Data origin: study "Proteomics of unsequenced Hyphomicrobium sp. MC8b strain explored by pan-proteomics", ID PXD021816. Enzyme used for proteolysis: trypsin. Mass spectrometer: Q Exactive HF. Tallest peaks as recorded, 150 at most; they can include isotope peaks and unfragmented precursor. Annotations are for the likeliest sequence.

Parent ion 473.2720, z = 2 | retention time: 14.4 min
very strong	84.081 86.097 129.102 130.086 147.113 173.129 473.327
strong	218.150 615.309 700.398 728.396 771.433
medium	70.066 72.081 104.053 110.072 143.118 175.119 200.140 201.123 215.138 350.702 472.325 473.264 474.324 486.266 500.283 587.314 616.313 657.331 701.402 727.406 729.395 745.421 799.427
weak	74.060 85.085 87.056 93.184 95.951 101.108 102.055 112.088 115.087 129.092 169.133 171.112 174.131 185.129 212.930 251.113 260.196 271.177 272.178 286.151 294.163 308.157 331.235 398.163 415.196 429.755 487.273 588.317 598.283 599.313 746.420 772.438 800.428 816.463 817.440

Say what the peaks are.
147.113 y1, 218.150 y2, 331.235 y3, 745.421 y6, 429.755 y7++, 201.123 b2, 486.266 b4, 615.309 b5, 308.157 b5++, 728.396 b6, 799.427 b7, 129.102 y1-H2O, 130.086 y1-NH3, 200.140 y2-H2O, 727.406 y6-H2O, 598.283 b5-NH3, 173.129 a2, 587.314 a5, 700.398 a6, 771.433 a7, 185.129 internal IA, 286.151 internal ER, 415.196 internal ERE, 84.081 imm(K-NH3), 86.097 imm(L/I), 101.108 imm(K), 102.055 imm(E), 112.088 imm(R-NH3), 85.085 imm(K-NH3) isotope, 174.131 a2 isotope, 487.273 b4 isotope, 588.317 a5 isotope, 616.313 b5 isotope, 701.402 a6 isotope, 729.395 b6 isotope, 746.420 y6 isotope, 772.438 a7 isotope, 800.428 b7 isotope

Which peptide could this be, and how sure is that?
SLEREIAK (almost certain)

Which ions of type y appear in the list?
y1, y2, y3, y6 and y7.

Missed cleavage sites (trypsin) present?
1; cleavage was missed after R4.

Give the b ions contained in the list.
b2, b4, b5, b6 and b7.

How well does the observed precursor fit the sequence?
Computed m/z 473.2718, giving +0.4 ppm error.